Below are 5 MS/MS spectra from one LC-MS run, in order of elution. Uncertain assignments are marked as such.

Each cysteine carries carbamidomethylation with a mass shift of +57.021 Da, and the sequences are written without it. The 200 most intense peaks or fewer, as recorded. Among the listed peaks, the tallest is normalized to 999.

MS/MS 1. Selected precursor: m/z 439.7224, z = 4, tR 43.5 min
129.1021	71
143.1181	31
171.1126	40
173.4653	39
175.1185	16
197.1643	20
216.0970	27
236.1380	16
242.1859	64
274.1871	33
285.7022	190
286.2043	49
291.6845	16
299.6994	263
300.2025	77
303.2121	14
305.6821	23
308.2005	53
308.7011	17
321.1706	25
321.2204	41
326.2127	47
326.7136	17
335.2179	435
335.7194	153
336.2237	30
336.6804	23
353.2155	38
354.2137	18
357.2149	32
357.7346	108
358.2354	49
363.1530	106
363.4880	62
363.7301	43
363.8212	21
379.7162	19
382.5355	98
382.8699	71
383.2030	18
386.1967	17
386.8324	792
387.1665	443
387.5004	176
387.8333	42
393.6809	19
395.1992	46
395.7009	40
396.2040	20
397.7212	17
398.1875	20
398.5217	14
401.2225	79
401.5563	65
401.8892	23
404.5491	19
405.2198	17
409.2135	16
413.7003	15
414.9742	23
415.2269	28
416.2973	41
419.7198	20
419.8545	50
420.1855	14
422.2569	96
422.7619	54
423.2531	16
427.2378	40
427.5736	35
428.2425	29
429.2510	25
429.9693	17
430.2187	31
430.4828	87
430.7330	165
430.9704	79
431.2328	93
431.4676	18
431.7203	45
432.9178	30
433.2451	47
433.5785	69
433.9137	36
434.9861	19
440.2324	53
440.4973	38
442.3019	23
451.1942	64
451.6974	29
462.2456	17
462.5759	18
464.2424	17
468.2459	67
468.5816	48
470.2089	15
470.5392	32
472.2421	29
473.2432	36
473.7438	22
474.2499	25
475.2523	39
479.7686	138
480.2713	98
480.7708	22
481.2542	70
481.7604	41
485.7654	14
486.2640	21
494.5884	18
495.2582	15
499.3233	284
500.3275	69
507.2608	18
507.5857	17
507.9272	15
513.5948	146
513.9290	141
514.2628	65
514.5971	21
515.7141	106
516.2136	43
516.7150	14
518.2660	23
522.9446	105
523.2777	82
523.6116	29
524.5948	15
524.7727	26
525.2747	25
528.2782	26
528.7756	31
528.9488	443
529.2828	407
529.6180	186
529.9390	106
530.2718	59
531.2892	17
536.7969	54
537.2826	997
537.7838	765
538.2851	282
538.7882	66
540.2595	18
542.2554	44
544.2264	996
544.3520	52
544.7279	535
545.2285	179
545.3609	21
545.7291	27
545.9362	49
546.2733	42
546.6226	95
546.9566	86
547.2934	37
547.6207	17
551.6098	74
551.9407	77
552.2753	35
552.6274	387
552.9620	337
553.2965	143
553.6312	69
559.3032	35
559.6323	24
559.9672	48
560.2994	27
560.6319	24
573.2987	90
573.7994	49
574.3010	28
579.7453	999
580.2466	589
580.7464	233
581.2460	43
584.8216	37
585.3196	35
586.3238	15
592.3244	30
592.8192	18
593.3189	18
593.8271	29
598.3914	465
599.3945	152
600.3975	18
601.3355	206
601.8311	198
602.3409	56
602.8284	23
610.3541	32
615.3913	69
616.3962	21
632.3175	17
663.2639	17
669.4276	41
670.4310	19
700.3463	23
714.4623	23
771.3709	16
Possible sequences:
1. KVLTGVAGEDAECHAAK: probable, 90%
PTMs: only the fixed ones
Matched intensity: 43%
Bonds covered: 7 of 16
From protein: Importin-7 (Ipo7, Q9EPL8)
Location: 724-740
Organism: Mus musculus
Order not shown by the fragments: K1-T4, A11-K17
Peak annotations: 129.1021 -> y1-H2O, 143.1181 -> int. VA-CO, 171.1126 -> int. VA, 299.6994 -> b6++, 300.2025 -> b6++ 13C, 326.2127 -> b7-H2O++, 326.7136 -> b7-H2O++ 13C, 335.2179 -> b7++, 335.7194 -> b7++ 13C, 336.2237 -> b7++ 13C2, 363.1530 -> y10+++, 363.4880 -> y10+++ 13C, 363.7301 -> b8++, 363.8212 -> y10+++ 13C2, 386.8324 -> y11+++, 387.1665 -> y11+++ 13C, 387.5004 -> y11+++ 13C2, 387.8333 -> y11+++ 13C3, 393.6809 -> y7++, 419.8545 -> y12+++, 420.1855 -> y12+++ 13C, 442.3019 -> b4, 451.1942 -> y8++, 451.6974 -> y8++ 13C, 485.7654 -> b10++, 499.3233 -> b5, 500.3275 -> b5 13C, 515.7141 -> y9++, 516.2136 -> y9++ 13C, 516.7150 -> y9++ 13C2, 544.2264 -> y10++, 544.7279 -> y10++ 13C, 545.2285 -> y10++ 13C2, 545.7291 -> y10++ 13C3, 579.7453 -> y11++, 580.2466 -> y11++ 13C, 580.7464 -> y11++ 13C2, 581.2460 -> y11++ 13C3, 598.3914 -> b6, 599.3945 -> b6 13C, 600.3975 -> b6 13C2, 669.4276 -> b7, 670.4310 -> b7 13C

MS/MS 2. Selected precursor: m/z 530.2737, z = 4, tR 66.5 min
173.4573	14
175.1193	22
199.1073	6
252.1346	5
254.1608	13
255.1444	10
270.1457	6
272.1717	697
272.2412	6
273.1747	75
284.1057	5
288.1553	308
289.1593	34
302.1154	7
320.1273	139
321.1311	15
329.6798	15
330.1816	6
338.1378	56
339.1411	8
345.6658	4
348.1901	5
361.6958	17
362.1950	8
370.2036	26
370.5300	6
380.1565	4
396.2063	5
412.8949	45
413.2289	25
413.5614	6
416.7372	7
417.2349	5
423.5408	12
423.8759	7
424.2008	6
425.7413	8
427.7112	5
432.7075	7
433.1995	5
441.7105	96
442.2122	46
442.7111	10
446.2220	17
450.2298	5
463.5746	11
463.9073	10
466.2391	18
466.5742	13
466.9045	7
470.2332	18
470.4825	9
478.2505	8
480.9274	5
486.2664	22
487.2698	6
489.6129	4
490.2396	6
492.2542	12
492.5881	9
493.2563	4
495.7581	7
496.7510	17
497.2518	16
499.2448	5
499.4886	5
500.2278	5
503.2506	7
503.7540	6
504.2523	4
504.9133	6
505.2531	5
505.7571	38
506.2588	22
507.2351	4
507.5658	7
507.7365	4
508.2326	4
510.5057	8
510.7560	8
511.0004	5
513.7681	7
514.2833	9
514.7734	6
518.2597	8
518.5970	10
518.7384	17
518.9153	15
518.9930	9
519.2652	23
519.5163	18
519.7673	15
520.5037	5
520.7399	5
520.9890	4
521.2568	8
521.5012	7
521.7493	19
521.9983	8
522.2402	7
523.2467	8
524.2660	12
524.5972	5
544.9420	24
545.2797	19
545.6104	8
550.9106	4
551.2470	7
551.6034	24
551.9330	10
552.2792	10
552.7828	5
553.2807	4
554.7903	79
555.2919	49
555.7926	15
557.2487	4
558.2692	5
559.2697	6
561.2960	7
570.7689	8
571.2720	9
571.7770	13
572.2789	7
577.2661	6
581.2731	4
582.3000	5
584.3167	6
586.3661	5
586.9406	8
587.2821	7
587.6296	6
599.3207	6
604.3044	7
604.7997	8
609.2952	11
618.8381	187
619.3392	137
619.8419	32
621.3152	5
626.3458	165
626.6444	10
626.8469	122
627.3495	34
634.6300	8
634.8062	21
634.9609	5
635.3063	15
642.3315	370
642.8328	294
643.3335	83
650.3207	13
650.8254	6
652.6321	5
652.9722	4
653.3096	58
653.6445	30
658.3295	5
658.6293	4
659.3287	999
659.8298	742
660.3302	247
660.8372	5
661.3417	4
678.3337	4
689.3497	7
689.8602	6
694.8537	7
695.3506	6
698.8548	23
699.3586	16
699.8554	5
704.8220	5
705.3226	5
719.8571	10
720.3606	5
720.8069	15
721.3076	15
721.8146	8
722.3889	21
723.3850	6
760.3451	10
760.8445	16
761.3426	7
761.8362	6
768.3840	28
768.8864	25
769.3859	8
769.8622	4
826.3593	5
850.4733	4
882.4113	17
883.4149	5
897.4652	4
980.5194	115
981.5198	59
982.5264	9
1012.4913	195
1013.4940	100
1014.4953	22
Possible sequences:
1. QQTPPGLCPLAGNSVHADKK: possible, 60%
Peak annotations: 412.8949 -> y12+++, 413.2289 -> y12+++ 13C, 413.5614 -> y12+++ 13C2, 466.2391 -> y13+++, 466.5742 -> y13+++ 13C, 466.9045 -> y13+++ 13C2, 478.2505 -> y9++, 513.7681 -> y10++, 552.2792 -> b5, 553.2807 -> b5 13C, 609.2952 -> b6, 618.8381 -> y12++, 619.3392 -> y12++ 13C, 619.8419 -> y12++ 13C2, 698.8548 -> y13++, 699.3586 -> y13++ 13C, 699.8554 -> y13++ 13C2, 722.3889 -> b7, 882.4113 -> b8, 883.4149 -> b8 13C

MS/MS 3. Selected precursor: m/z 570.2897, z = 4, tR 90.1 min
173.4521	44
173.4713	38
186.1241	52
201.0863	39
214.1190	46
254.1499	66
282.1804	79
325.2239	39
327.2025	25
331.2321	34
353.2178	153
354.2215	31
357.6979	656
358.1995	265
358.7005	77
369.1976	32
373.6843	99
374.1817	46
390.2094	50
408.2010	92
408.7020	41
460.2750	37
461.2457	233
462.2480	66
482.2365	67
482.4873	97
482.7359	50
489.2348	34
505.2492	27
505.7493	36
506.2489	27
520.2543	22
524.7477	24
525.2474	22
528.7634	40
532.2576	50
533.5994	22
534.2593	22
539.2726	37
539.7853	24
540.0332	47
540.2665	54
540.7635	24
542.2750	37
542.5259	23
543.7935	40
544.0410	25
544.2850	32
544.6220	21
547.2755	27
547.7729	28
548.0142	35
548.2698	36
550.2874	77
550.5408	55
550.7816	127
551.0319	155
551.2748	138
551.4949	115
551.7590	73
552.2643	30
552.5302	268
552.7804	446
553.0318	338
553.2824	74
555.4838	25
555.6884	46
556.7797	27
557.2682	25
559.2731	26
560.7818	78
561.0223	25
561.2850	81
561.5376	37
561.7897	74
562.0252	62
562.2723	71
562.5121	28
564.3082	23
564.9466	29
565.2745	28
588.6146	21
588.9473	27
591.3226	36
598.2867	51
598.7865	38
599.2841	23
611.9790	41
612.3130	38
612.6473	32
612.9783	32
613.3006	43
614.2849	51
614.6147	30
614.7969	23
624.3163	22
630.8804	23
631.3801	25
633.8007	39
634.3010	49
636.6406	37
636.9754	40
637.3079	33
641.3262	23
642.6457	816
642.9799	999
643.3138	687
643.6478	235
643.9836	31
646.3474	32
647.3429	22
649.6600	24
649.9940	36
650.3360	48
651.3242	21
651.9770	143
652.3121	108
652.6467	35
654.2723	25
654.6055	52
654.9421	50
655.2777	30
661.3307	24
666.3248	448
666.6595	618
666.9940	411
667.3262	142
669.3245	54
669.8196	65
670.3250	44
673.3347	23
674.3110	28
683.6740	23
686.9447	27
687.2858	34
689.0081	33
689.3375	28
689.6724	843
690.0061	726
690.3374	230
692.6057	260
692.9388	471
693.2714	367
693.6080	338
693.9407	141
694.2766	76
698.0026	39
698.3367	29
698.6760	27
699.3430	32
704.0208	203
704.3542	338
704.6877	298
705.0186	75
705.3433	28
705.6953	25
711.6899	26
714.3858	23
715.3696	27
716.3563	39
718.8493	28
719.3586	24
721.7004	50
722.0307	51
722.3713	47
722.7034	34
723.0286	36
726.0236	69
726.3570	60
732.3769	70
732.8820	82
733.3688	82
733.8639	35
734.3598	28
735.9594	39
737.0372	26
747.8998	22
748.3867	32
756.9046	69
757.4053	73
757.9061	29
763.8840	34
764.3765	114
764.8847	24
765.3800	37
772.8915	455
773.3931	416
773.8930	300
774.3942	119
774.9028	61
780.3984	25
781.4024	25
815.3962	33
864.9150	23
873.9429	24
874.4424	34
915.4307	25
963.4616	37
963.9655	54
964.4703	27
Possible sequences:
1. APIAPTEEQLRQEPWYHGR: probable, 90%
PTMs: none
Matched intensity: 37%
Bonds covered: 9 of 18
From protein: SHC-transforming protein 2 (Shc2, Q8BMC3)
Location: 464-482
Organism: Mus musculus
Order not shown by the fragments: P5-E7, E8-L10, R11-E13, P14-W15, H17-R19
Peak annotations: 282.1804 -> b3, 325.2239 -> a4, 353.2178 -> b4, 354.2215 -> b4 13C, 369.1976 -> y3, 408.2010 -> y6++, 408.7020 -> y6++ 13C, 532.2576 -> y4, 533.5994 -> y12+++, 552.5302 -> y18++++, 552.7804 -> y18++++ 13C, 553.0318 -> y18++++ 13C2, 553.2824 -> y18++++ 13C3, 614.7969 -> y9++, 642.6457 -> y15+++, 642.9799 -> y15+++ 13C, 643.3138 -> y15+++ 13C2, 643.6478 -> y15+++ 13C3, 666.3248 -> y16+++, 666.6595 -> y16+++ 13C, 666.9940 -> y16+++ 13C2, 667.3262 -> y16+++ 13C3, 704.0208 -> y17+++, 704.3542 -> y17+++ 13C, 704.6877 -> y17+++ 13C2, 705.0186 -> y17+++ 13C3, 732.3769 -> b13++, 732.8820 -> b13++ 13C, 815.3962 -> y6, 873.9429 -> b15++, 874.4424 -> b15++ 13C, 963.4616 -> y15++, 963.9655 -> y15++ 13C, 964.4703 -> y15++ 13C2

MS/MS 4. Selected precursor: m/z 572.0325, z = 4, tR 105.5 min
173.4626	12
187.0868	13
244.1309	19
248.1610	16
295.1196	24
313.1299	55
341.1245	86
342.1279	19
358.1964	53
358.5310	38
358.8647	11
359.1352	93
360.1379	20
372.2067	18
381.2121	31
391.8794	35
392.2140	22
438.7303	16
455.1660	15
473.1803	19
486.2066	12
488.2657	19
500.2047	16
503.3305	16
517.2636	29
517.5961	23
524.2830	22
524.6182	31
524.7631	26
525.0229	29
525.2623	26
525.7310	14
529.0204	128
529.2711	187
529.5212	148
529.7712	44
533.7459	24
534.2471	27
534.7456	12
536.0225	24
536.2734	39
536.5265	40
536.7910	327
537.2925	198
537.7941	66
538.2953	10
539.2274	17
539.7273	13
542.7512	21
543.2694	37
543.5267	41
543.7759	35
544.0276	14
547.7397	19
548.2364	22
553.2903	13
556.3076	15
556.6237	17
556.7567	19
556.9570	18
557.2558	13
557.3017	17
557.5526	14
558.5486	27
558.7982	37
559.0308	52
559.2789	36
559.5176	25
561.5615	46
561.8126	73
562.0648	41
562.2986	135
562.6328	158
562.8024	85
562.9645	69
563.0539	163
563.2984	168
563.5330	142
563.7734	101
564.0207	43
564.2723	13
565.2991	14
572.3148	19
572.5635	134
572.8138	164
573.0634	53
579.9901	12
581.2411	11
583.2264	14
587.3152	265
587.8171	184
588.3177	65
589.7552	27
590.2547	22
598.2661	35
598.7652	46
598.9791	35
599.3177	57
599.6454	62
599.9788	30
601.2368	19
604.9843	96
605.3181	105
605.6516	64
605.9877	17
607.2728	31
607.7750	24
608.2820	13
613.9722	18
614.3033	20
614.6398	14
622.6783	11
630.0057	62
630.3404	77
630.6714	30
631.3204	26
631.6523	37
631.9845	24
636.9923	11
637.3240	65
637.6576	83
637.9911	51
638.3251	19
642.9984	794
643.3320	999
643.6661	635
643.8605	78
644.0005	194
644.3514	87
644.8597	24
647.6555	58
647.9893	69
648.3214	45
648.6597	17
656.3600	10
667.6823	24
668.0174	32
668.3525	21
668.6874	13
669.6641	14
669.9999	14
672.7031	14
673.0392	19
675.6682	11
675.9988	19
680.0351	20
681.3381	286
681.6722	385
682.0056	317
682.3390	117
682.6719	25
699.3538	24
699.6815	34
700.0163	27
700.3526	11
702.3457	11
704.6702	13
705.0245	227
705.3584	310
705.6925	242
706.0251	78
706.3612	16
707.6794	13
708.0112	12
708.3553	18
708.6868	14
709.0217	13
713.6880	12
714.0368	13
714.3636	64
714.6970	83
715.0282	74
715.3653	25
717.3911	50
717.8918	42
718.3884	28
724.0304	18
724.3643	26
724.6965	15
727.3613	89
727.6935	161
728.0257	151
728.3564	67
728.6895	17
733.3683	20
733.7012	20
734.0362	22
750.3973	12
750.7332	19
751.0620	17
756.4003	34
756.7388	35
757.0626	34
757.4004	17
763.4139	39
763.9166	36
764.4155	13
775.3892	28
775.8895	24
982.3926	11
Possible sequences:
1. DGWNQNHFITPVSTLERDR: confident, 99%
PTMs: none
Matched intensity: 53%
Bonds covered: 12 of 18
From protein: Plakophilin-4 (Pkp4, Q68FH0)
Location: 1003-1021
Organism: Mus musculus
Order not shown by the fragments: S13-R19
Peak annotations: 341.1245 -> b3-H2O, 342.1279 -> b3-H2O 13C, 358.1964 -> y9+++, 358.5310 -> y9+++ 13C, 358.8647 -> y9+++ 13C2, 359.1352 -> b3, 360.1379 -> b3 13C, 391.8794 -> y10+++, 392.2140 -> y10+++ 13C, 438.7303 -> y7++, 455.1660 -> b4-H2O, 473.1803 -> b4, 486.2066 -> int. GWNQ, 488.2657 -> y8++, 500.2047 -> b8++, 524.2830 -> y13+++, 524.6182 -> y13+++ 13C, 529.0204 -> y17++++, 529.2711 -> y17++++ 13C, 529.5212 -> y17++++ 13C2, 529.7712 -> y17++++ 13C3, 536.7910 -> y9++, 537.2925 -> y9++ 13C, 537.7941 -> y9++ 13C2, 538.2953 -> y9++ 13C3, 547.7397 -> b9-H2O++, 548.2364 -> b9-NH3++, 562.2986 -> y14+++, 562.6328 -> y14+++ 13C, 562.9645 -> y14+++ 13C2, 583.2264 -> b5-H2O, 587.3152 -> y10++, 587.8171 -> y10++ 13C, 588.3177 -> y10++ 13C2, 598.2661 -> b10-H2O++, 598.7652 -> b10-NH3++, 601.2368 -> b5, 604.9843 -> y15+++, 605.3181 -> y15+++ 13C, 605.6516 -> y15+++ 13C2, 605.9877 -> y15+++ 13C3, 607.2728 -> b10++, 607.7750 -> b10++ 13C, 608.2820 -> b10++ 13C2, 642.9984 -> y16+++, 643.3320 -> y16+++ 13C, 643.6661 -> y16+++ 13C2, 643.8605 -> y11++, 644.0005 -> y16+++ 13C3, 705.0245 -> y17+++, 705.3584 -> y17+++ 13C, 705.6925 -> y17+++ 13C2, 706.0251 -> y17+++ 13C3, 717.3911 -> y12++, 717.8918 -> y12++ 13C, 718.3884 -> y12++ 13C2, 724.0304 -> y18+++, 724.3643 -> y18+++ 13C, 724.6965 -> y18+++ 13C2

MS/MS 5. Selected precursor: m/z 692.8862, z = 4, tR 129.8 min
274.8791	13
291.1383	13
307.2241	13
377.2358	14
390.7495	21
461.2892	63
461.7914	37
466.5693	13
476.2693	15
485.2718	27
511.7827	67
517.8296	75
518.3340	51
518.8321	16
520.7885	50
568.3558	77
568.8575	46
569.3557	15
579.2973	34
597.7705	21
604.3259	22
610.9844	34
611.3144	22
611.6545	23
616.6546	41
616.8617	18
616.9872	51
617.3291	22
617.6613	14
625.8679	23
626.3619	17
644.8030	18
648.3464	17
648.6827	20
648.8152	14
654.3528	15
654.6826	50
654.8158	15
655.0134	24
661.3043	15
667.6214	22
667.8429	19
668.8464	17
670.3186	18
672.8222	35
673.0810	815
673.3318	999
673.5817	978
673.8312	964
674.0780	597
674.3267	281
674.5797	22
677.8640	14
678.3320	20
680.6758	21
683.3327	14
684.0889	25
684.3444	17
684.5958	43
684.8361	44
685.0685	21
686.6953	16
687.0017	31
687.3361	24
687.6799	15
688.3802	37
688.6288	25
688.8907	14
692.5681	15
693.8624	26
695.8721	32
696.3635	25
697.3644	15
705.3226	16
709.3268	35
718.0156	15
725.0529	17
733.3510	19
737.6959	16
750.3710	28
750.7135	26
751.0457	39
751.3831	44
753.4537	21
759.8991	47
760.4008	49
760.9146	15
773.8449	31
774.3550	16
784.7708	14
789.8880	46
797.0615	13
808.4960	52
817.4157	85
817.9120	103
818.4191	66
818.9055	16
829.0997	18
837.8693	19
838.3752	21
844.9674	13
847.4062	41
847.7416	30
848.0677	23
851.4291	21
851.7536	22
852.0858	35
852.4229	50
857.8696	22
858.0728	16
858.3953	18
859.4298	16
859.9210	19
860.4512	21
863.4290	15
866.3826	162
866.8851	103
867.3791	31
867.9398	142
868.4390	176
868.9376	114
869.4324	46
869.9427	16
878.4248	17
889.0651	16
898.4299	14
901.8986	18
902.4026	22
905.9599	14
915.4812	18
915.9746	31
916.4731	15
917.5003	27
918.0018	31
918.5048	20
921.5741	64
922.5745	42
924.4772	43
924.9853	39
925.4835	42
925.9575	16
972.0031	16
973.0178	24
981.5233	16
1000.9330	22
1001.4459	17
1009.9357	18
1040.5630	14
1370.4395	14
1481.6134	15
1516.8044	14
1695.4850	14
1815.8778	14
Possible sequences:
1. TAVKPTPIILTDQGMDLTSLAVEARK: possible, 60%
Peak annotations: 461.2892 -> b9++, 461.7914 -> b9++ 13C, 517.8296 -> b10++, 518.3340 -> b10++ 13C, 518.8321 -> b10++ 13C2, 568.3558 -> b11++, 568.8575 -> b11++ 13C, 569.3557 -> b11++ 13C2, 616.6546 -> y17+++, 616.8617 -> b12-H2O++, 616.9872 -> y17+++ 13C, 625.8679 -> b12++, 654.3528 -> y18+++, 667.6214 -> y25++++, 688.3802 -> precursor-H2O++++, 688.6288 -> precursor-NH3++++, 695.8721 -> y13++, 759.8991 -> y14++, 760.4008 -> y14++ 13C, 808.4960 -> b8, 817.4157 -> y15++, 817.9120 -> y15++ 13C, 818.4191 -> y15++ 13C2, 859.4298 -> y16-NH3++, 867.9398 -> y16++, 868.4390 -> y16++ 13C, 868.9376 -> y16++ 13C2, 869.4324 -> y16++ 13C3, 915.4812 -> y17-H2O++, 915.9746 -> y17-NH3++, 916.4731 -> y17-NH3++ 13C, 921.5741 -> b9, 922.5745 -> b9 13C, 924.4772 -> y17++, 924.9853 -> y17++ 13C, 925.4835 -> y17++ 13C2, 972.0031 -> y18-H2O++

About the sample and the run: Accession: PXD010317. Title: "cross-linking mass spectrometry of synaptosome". Sample from Mus musculus. Cross-linking mass spectrometry with the MS-cleavable cross-linker DSSO was used to map protein-protein interactions and complex architecture in synaptosome and microsome fractions from mouse hippocampus and cerebellum. Each preparation was fractionated by strong cation exchange and the later, higher-charged fractions were analysed by LC-MS. Sample conditions: run type: fraction series; strain: C57BL/6; material: hippocampus; extract: synaptosome fraction; treatment: DSSO cross-linking; fraction: SCX fraction 18. Peptides were produced with trypsin as the protease. Spectra were recorded on LTQ Orbitrap Elite using CID fragmentation.